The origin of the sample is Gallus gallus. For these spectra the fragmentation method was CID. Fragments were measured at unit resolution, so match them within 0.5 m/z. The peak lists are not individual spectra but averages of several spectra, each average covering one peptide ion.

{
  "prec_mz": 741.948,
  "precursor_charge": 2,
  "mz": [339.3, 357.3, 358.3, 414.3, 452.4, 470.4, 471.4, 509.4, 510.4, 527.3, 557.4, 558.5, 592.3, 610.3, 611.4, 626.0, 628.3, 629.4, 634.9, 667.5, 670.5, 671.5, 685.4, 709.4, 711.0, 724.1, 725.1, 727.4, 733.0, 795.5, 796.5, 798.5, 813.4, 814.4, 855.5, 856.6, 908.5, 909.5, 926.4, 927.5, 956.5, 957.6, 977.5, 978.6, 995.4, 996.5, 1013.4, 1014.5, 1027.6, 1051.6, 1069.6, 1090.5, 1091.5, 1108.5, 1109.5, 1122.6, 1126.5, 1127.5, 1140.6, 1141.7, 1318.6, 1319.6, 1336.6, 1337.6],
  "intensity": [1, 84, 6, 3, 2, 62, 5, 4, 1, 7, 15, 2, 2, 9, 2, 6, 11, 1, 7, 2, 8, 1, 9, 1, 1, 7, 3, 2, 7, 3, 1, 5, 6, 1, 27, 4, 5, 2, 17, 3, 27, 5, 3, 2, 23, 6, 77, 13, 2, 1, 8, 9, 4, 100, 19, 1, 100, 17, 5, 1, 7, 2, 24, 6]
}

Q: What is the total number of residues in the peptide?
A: 14 residues.

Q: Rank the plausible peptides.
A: LTQALTGQLSIPIK (confidence 0.99)

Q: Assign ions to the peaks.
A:
- y3, 357.3
- y3 M+1, 358.3
- b4, 414.3
- y4-H2O, 452.4
- y4, 470.4
- y4 M+1, 471.4
- b5-H2O, 509.4
- b5, 527.3
- y5, 557.4
- y5 M+1, 558.5
- b6-H2O, 610.3
- b6, 628.3
- b6 M+1, 629.4
- y12++, 634.9
- b7-H2O, 667.5
- y6, 670.5
- y6 M+1, 671.5
- b7, 685.4
- parent-H2O++, 733.0
- b8-H2O, 795.5
- y7, 798.5
- b8, 813.4
- b8 M+1, 814.4
- y8, 855.5
- y8 M+1, 856.6
- b9-H2O, 908.5
- b9, 926.4
- b9 M+1, 927.5
- y9, 956.5
- y9 M+1, 957.6
- b10-H2O, 995.4
- b10, 1013.4
- b10 M+1, 1014.5
- y10, 1069.6
- b11-H2O, 1108.5
- b11-H2O M+1, 1109.5
- b11, 1126.5
- b11 M+1, 1127.5
- y11, 1140.6
- y11 M+1, 1141.7
- b13-H2O, 1318.6
- b13, 1336.6
- b13 M+1, 1337.6

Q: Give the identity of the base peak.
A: The peak at m/z 1108.5 is the ion b11-H2O, which here means the first 11 residues (LTQALTGQLSI), charge 1+ after loss of water.

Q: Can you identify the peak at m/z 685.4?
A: m/z 685.4: b7, the first 7 residues (LTQALTG), charge 1+.

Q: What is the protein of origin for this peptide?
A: Vitellogenin-1 (VTG1, P87498), residues 95 to 108.